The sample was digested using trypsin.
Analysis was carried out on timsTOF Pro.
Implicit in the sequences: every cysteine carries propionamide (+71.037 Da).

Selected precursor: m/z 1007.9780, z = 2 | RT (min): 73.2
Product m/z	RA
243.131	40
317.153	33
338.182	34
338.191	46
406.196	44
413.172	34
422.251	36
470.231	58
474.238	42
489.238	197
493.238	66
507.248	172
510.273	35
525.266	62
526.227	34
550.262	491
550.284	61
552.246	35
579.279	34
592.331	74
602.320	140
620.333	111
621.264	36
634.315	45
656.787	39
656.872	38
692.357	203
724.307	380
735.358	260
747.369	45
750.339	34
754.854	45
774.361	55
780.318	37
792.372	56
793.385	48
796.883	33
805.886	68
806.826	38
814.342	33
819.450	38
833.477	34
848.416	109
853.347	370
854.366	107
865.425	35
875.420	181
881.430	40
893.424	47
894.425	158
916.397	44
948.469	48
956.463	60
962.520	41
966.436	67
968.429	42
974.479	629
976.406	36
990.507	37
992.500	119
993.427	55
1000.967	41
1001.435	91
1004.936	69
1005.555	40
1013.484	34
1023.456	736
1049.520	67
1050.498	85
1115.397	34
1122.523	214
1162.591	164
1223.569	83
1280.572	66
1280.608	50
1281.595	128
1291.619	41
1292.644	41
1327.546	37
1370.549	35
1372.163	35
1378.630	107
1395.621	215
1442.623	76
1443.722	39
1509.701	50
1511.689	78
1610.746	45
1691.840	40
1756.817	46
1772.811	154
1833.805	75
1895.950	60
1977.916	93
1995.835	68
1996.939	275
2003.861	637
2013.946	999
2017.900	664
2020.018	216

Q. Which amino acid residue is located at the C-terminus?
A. It is arginine (R).

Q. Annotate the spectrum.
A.
243.131	b2
338.182	y2
406.196	b3
489.238	b4-H2O
507.248	b4
550.262	y4
592.331	a5
602.320	b5-H2O
620.333	b5
724.307	y5
735.358	b6
754.854	y13++
774.361	b7-H2O
792.372	b7
853.347	y6
865.425	a8
875.420	b8-H2O
893.424	b8
966.436	y7
974.479	b9-H2O
992.500	b9
1023.456	y8
1049.520	b10
1122.523	y9
1162.591	b11
1223.569	y10
1280.608	y11
1395.621	y12
1772.811	y15

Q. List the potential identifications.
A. ELYTLDGTVGIECPDYR
Certainty: firm, 99%